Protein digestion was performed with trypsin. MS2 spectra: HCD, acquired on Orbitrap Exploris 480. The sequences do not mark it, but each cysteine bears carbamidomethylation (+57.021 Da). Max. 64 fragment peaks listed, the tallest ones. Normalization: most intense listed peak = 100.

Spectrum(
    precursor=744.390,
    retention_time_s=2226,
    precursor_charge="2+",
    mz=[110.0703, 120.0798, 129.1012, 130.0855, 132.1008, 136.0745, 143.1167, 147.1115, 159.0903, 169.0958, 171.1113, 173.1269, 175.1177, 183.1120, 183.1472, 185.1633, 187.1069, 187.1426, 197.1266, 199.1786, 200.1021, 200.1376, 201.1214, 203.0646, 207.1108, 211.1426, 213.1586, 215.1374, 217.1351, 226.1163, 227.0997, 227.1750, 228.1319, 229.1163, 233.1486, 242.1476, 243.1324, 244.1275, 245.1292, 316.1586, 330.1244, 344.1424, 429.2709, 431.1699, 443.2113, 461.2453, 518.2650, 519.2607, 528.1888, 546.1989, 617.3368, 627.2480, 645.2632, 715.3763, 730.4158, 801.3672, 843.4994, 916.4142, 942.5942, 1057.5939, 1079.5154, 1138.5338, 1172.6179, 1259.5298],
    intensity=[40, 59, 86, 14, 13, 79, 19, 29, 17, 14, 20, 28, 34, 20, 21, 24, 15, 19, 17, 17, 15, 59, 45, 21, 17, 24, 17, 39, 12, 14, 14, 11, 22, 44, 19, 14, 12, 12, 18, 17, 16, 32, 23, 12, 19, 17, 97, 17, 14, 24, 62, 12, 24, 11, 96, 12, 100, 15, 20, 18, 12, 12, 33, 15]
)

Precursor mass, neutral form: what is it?
1486.765 Da, i.e. (m/z − 1.00728) × 2.

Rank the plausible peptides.
SDIDDVILVGGQTR [high]

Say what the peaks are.
y1 175.1177; b2 203.0646; internal DDV 330.1244; internal DID 344.1424; b4 431.1699; internal IDDV 443.2113; y4 461.2453; y5 518.2650; b5-H2O 528.1888; b5 546.1989; y6 617.3368; b6 645.2632; y7 730.4158; y8 843.4994; y10 1057.5939; y11 1172.6179